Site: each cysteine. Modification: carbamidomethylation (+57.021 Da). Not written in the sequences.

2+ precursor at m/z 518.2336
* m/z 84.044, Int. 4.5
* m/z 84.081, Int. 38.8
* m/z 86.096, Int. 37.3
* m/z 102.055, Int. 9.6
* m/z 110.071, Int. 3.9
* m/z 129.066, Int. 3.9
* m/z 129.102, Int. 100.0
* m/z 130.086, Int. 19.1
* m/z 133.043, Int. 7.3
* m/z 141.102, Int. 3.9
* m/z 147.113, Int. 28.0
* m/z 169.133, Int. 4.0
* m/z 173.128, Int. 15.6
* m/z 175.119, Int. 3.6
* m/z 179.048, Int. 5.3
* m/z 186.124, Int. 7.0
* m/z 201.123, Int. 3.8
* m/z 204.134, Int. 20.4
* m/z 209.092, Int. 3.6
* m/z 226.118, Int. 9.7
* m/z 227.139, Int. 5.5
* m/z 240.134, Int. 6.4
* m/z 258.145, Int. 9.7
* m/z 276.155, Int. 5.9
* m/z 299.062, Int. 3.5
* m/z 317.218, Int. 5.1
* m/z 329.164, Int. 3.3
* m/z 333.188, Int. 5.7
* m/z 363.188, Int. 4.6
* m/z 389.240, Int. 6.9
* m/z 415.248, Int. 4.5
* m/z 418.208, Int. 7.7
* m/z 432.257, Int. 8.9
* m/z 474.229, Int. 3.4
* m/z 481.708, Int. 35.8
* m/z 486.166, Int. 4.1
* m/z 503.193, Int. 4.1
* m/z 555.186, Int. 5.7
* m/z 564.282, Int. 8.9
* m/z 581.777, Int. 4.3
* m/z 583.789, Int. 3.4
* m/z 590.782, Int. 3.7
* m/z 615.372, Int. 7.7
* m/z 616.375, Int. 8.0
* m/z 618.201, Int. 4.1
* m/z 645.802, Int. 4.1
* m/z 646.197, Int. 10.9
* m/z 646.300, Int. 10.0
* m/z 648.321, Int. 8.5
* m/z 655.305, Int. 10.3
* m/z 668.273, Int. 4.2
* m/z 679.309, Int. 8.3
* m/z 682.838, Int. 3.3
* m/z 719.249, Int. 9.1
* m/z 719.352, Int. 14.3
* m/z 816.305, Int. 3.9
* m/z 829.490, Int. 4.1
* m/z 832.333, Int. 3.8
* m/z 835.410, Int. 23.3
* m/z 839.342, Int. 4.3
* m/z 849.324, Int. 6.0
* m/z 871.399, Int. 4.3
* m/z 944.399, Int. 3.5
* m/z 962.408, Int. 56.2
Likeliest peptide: no confident match
Observed mass: 1034.453 Da

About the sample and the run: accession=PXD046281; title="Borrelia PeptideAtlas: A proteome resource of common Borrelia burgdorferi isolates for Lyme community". The sample was taken from Borreliella burgdorferi. Sample details: run type: fraction series; strain: B31-5A4; extract: total proteome, high pH reversed-phase fractionation; fraction: fraction 11.